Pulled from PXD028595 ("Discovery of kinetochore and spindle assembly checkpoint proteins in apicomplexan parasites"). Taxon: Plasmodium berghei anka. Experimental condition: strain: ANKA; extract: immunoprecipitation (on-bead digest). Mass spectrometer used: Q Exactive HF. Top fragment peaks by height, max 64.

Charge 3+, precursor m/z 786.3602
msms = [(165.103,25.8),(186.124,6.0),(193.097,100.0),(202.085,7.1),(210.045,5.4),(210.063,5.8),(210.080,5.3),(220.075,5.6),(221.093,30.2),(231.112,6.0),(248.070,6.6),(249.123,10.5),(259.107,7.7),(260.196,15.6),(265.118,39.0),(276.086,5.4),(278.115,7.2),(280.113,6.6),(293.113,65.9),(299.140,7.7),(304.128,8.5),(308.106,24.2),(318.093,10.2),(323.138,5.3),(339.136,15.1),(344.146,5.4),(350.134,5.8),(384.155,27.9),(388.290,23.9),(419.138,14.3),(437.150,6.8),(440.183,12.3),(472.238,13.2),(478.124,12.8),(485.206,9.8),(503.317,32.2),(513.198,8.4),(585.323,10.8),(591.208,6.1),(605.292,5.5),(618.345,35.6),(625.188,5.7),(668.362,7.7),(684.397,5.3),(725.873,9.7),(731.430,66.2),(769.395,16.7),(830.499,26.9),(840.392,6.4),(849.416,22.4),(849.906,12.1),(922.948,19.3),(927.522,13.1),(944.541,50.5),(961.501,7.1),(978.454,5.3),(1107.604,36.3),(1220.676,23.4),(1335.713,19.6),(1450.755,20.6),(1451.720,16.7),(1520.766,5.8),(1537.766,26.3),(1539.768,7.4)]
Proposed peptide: GYYEFC[Carbamidomethyl]SN[Deamidated]DLYNVLDDKLK - 0.99
Molecular formula: C106H153N23O36S
Precursor mass error: +0.8 ppm
Explained intensity: 82%
Cleavages seen: 16 of 18
Stretches of unproven order: G1-Y2, L18-K19
Ions assigned: {"193.097": "a(2)", "731.430": "y(6)", "293.113": "YE internal", "944.541": "y(8)", "265.118": "YE-CO internal", "1107.604": "y(9)", "618.345": "y(5)", "503.317": "y(4)", "221.093": "b(2)", "384.155": "b(3)", "830.499": "y(7)", "1537.766": "y(13)", "308.106": "FC[Carbamidomethyl] internal", "388.290": "y(3)", "1220.676": "y(10)", "849.416": "y(14)++", "1450.755": "y(12)", "1335.713": "y(11)", "922.948": "y(15)++", "769.395": "y(13)++", "260.196": "y(2)", "419.138": "EFC[Carbamidomethyl]-H2O internal", "472.238": "LDDK internal", "927.522": "y(8)-NH3", "478.124": "C[Carbamidomethyl]SN[Deamidated]D internal", "440.183": "YEF internal", "849.906": "y(14)++ isotope", "318.093": "SN[Deamidated]D internal", "485.206": "a(4)", "725.873": "y(12)++", "513.198": "b(4)", "668.362": "y(11)++", "278.115": "YN internal", "437.150": "EFC[Carbamidomethyl] internal", "248.070": "C[Carbamidomethyl]S internal", "280.113": "FC[Carbamidomethyl]-CO internal", "840.392": "y(14)-H2O++", "1520.766": "y(13)-NH3", "220.075": "C[Carbamidomethyl]S-CO internal", "344.146": "N[Deamidated]DL internal", "978.454": "y(16)-H2O++"}